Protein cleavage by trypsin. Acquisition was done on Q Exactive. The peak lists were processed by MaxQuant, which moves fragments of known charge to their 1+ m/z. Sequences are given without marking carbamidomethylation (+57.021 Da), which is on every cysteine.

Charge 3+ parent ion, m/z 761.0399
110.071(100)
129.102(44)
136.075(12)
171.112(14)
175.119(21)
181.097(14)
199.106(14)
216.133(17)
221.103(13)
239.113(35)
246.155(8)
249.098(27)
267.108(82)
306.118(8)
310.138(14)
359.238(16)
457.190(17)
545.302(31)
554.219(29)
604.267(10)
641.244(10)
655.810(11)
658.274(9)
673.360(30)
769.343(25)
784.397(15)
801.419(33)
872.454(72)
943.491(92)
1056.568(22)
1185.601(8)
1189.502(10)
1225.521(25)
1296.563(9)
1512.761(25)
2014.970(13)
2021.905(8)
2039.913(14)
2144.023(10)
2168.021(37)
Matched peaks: y1 (175.119); y2 (246.155); y3 (359.238); y5 (545.302); y6 (673.360); y7 (801.419); y8 (872.454); y9 (943.491); y10 (1056.568); y14 (1512.761); y20 (2144.023); b2 (267.108); b5 (554.219); b6 (641.244); b7 (769.343); b11 (1225.521); y7-NH3 (784.397); b2-H2O (249.098); b11-H2O 2+ (604.267); a2 (239.113); internal-PT-CO (171.112); internal-PT-H2O (181.097); internal-PT (199.106); internal-SK (216.133); internal-PTEE (457.190); imm(H) (110.071)
Peptide call: HESAESKPTEEIAAQQGEIAR
Estimated probability: 0.99
Lower-ranked matches: none
Modifications: none
Chemical formula: C94H153N29O37
Precursor error: -0.2 ppm
Observed mass: 2280.098 Da
Residues whose order the peaks leave open: S3-E5, P8-E11, G17-E18